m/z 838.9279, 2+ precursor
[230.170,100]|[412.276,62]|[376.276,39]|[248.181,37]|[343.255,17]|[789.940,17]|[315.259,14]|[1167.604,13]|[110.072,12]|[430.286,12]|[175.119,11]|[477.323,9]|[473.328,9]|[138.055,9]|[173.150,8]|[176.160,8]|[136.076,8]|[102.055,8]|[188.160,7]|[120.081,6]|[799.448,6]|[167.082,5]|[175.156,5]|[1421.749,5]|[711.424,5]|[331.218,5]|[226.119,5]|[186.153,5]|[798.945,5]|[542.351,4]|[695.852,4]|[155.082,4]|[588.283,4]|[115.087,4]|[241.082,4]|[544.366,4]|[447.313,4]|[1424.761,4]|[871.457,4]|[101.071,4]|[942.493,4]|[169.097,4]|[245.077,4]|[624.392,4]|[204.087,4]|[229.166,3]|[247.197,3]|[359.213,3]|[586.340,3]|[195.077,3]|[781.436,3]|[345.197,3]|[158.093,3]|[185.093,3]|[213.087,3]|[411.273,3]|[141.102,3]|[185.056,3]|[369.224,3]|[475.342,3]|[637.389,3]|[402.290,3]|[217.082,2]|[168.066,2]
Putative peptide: (+229.16)-LS(+79.97)PQAC(+57.02)SFTK(+229.16)
Confidence in the match: very high
Modifications: a TMT 6/10/11-plex tag on the N-terminus, phosphorylation on S2, carbamidomethylation on C6 and a TMT 6/10/11-plex tag on K10
Elemental formula: C65[13C]8H120N15[15N]2O23PS
Backbone bonds with an ion: 8 of 9
Source protein: Zinc finger protein 318 (ZNF318, Q5VUA4)
Position in protein: 1855-1864
Precursor neutral mass: 1675.841 Da
Assigned peaks: imm. Q 101.071, imm. F 120.081, whole tag 230.170, a1 315.259, b1 343.255, y1 376.276, b2-H3PO4 412.276, y2 477.323, y3 624.392, b4-H3PO4 637.389, y4 711.424, prec-H3PO4++ 789.940, y5 871.457, y6 942.493, y8 1167.604

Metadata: Biological source: Homo sapiens. Conditions of this sample: strain: MCF-7; material: cells; mixed conditions: estrogen; estrogen plus rapamycin. The experiment used Q Exactive as its mass spectrometer.